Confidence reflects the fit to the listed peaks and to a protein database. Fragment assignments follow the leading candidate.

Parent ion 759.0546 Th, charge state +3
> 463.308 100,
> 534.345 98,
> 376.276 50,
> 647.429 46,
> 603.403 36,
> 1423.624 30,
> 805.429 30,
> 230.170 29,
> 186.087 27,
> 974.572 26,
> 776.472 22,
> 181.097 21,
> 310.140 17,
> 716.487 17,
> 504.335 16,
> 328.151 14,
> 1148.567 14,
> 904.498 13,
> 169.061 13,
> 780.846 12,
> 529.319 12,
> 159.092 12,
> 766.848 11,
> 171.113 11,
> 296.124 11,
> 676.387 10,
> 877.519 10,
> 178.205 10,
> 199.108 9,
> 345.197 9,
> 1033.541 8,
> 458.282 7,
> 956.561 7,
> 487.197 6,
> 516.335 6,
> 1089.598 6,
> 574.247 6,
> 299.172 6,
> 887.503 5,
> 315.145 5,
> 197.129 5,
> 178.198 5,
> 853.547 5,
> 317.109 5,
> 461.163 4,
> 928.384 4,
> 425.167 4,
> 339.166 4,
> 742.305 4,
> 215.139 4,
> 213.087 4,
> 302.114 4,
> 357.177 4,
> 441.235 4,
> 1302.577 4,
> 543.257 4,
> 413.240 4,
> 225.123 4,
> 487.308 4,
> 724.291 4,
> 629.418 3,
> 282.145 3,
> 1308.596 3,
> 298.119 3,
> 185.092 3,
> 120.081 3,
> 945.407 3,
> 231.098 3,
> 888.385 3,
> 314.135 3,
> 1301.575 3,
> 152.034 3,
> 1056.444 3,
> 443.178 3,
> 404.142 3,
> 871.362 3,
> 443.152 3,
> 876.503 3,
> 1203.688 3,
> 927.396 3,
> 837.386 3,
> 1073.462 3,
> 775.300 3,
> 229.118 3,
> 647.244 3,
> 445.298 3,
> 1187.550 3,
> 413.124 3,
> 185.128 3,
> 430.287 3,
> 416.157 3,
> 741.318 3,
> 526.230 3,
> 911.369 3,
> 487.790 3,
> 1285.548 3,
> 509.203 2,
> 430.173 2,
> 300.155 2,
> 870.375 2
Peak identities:
376.276  y1 +K[+229.1629]
463.308  y2 +S
534.345  y3 +A
647.429  y4 +L
776.472  y5 +E
877.519  y6 +T
974.572  y7 +P
487.790  y7(2+)
1089.598  y8 +D
186.087  b2 +GQ
299.172  b3 +L
945.407  b9
1073.462  b10 +Q
1301.575  b12 +LD
445.298  y2-H2O
516.335  y3-H2O
629.418  y4-H2O
956.561  y7-H2O
169.061  b2-NH3
282.145  b3-NH3
339.166  b4-NH3
741.318  b8-H2O
742.305  b8-NH3
927.396  b9-H2O
928.384  b9-NH3
1056.444  b10-NH3
171.113  int(LG)
181.097  int(PT-H2O)
185.092  int(DP-CO)
185.128  int(LA)
199.108  int(PT)
213.087  int(DP)
229.118  int(LD)
231.098  int(TE)
296.124  int(DPT-H2O)
302.114  int(DW)
310.140  int(PTE-H2O)
314.135  int(DPT)
315.145  int(WQ)
317.109  int(SND)
328.151  int(PTE)
357.177  int(QLD)
404.142  int(SSND)
416.157  int(NDW)
430.173  int(DWQ)
441.235  int(PTEL)
443.178  int(DPTE)
543.257  int(DWQL)
159.092  immonium W
230.170  tag ion
1302.577  b12+i
Ranking:
* GQLGSSNDWQLDPTELASK[+229.1629] | 0.99
Precursor error: +3.9 ppm | Share of listed intensity explained: 64% | Bonds covered: 12 of 18 | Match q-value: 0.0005 | From protein: Kynurenine--oxoglutarate transaminase 1 (Kyat1, Q8BTY1) | Location: 152-170 | Neutral mass: 2274.142 Da | Residues the ladder does not order: G1-Q2, G4-W9

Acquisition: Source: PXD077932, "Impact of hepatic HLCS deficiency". The material is from Mus musculus. Conditions of this sample: run type: fraction series; material: liver; genotype: Hlcs floxed; time: 24 h fasted; tmt mix: eGFP-injected control and iCre-injected Hlcs liver knockout; fraction: 17. The digest was prepared with trypsin. Setup: Orbitrap Fusion Lumos, HCD.